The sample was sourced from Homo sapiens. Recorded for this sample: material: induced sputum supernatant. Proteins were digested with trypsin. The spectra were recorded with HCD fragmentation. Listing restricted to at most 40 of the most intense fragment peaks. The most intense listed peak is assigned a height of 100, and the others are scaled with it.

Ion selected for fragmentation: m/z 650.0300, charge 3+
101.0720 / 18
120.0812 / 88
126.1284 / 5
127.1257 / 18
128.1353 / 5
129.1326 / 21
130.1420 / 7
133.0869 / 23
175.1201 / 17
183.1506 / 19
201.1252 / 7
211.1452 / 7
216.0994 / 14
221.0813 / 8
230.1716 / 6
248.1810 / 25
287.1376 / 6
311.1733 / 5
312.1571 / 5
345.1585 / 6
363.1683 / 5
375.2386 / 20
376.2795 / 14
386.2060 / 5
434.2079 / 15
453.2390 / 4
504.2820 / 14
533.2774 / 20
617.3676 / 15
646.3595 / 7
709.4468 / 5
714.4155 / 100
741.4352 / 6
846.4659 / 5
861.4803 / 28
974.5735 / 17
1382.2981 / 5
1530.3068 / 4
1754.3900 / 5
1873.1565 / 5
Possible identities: {"FSQAVILSQLFPLESIR": 0.99}
PTMs: none | Formula: C91H146N22O25 | Backbone bonds with an ion: 12 of 16
Matched peaks: [(714.4155, "y6"), (120.0812, "Imm-F"), (861.4803, "y7"), (533.2774, "b5"), (375.2386, "y3"), (183.1506, "PL-CO internal"), (101.0720, "Imm-Q"), (974.5735, "y8"), (175.1201, "y1"), (434.2079, "b4"), (617.3676, "y5"), (216.0994, "SQ internal"), (504.2820, "y4"), (201.1252, "LS internal"), (646.3595, "b6"), (211.1452, "PL internal"), (741.4352, "b7-H2O"), (287.1376, "SQA internal"), (345.1585, "b3-H2O"), (386.2060, "SQAV internal"), (363.1683, "b3"), (846.4659, "b8")]